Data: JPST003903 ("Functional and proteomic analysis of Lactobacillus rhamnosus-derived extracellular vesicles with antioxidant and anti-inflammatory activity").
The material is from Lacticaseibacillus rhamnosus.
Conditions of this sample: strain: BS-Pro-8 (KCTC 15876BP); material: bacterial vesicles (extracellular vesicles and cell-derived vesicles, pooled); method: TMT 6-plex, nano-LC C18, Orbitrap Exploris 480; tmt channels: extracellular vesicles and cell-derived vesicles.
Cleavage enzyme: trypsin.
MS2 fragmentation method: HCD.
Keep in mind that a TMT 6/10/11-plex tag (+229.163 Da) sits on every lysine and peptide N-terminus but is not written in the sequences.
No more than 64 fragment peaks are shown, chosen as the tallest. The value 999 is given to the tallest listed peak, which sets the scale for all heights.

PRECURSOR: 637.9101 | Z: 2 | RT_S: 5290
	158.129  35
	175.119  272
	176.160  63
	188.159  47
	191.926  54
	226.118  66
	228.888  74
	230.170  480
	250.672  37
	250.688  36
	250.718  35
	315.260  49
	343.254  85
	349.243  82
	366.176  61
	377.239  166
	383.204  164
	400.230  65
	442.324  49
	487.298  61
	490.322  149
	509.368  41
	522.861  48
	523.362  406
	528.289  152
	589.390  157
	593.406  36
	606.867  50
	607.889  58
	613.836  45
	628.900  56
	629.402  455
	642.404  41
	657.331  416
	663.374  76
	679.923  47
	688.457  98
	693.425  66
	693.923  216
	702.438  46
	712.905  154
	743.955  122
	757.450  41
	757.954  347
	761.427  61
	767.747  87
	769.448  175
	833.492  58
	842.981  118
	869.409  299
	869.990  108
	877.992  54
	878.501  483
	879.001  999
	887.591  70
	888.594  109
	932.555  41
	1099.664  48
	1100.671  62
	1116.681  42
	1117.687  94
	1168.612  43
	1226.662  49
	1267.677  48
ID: LVAEVASK - very likely
Molecular formula: C52[13C]8H105N11[15N]2O16
Calculated mass: 1273.8011 Da
Share of listed intensity explained: 16%
Source protein: Chaperonin GroEL (groL, A0AAP8J127)
Residues: 72-79
Taxon: Lacticaseibacillus rhamnosus
Stretches of unproven order: A3-E4, V5-K8
Fragment matches:
* 833.492 = y6
* 932.555 = y7
* 343.254 = b1
* 442.324 = b2
* 642.404 = b4
* 315.260 = a1
* 628.900 = prec-H2O++
* 629.402 = prec-NH3++
* 230.170 = whole tag
Likely interfering peptide: FIVVKPDEQPQR (3+), giving y1 175.119, y3 400.230, b2 490.322, y4 528.289, b3 589.390, y5 657.331, b4 688.457, y7 869.409, y8 1226.662